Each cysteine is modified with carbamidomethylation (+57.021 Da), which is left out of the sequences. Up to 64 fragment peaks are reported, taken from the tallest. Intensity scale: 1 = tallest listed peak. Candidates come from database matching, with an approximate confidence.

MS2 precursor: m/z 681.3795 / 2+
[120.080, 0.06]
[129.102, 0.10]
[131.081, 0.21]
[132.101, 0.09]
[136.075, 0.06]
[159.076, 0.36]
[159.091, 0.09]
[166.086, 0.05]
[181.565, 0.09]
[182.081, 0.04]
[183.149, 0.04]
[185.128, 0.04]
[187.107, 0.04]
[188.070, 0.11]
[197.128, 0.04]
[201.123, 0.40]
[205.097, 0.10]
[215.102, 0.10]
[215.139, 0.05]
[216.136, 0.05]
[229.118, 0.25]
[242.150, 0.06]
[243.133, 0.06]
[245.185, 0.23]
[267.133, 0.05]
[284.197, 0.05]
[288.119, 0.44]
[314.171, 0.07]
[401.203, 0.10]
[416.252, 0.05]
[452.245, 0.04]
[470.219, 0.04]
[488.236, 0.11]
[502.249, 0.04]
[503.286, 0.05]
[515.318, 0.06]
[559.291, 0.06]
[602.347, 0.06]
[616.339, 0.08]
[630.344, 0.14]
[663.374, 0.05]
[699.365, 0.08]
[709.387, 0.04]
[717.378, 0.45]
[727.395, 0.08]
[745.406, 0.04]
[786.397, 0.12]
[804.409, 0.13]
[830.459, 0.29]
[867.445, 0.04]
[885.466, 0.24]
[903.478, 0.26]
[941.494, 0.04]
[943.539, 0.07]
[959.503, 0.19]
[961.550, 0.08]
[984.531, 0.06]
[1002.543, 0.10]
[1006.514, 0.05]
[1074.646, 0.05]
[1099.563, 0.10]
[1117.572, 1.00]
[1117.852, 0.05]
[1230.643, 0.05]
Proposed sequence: SAELSKTSVVDLL
Probability: 99%
Next best: none
Theoretical neutral mass: 1360.7450 Da
Error: -0.4 ppm
Bond coverage: 11 of 12
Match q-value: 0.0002
Protein: Reticulon-4 (RTN4, Q9NQC3)
Position in protein: 997-1009
Measured neutral mass: 1360.744 Da
Peak annotations:
131.081: a_2
132.101: y_1
159.076: b_2
187.107: internal SV
201.123: internal LS
215.102: internal VD
215.139: internal EL-CO
216.136: internal SK
229.118: internal DL
243.133: internal EL
245.185: y_2
288.119: b_3
314.171: internal AEL
401.203: b_4
416.252: internal KTSV
452.245: b_9++
470.219: b_5-H2O
488.236: b_5
559.291: b_11++
602.347: y_11++
616.339: b_6
699.365: b_7-H2O
717.378: b_7
786.397: b_8-H2O
804.409: b_8
885.466: b_9-H2O
903.478: b_9
943.539: y_9-H2O
961.550: y_9
984.531: b_10-H2O
1002.543: b_10
1074.646: y_10
1099.563: b_11-H2O
1117.572: b_11
1230.643: b_12

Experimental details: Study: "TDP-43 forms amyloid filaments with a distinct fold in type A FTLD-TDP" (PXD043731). The sample was prepared from Homo sapiens. Proteolytic enzyme: chymotrypsin. Precursors were fragmented using HCD; instrument: Orbitrap Eclipse.